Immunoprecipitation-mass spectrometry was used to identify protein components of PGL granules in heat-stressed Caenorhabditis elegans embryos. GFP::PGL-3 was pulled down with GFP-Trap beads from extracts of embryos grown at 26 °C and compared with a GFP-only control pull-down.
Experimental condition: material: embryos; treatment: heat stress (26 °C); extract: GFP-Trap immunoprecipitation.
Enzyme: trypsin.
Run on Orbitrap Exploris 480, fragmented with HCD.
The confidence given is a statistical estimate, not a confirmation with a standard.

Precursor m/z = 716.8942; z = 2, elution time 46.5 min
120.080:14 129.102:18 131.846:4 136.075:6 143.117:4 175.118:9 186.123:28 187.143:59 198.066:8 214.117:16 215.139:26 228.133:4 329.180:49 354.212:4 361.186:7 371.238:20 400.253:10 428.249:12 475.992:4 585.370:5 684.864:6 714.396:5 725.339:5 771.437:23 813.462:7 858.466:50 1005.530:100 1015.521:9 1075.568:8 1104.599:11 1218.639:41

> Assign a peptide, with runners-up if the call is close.
TINVFSGETIPVR (confidence 0.99)

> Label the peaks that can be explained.
immonium F 120.080, y1 175.118, int(NV-CO) 186.123, a2 187.143, int(NV) 214.117, b2 215.139, int(IN) 228.133, b3 329.180, y3-NH3 354.212, int(NVF) 361.186, y3 371.238, a4 400.253, b4 428.249, y5 585.370, y7 771.437, y8 858.466, y9 1005.530, y10 1104.599, y11 1218.639

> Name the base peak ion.
mz=1005.530; ion=y9; description=the last 9 residues (FSGETIPVR), charge 1+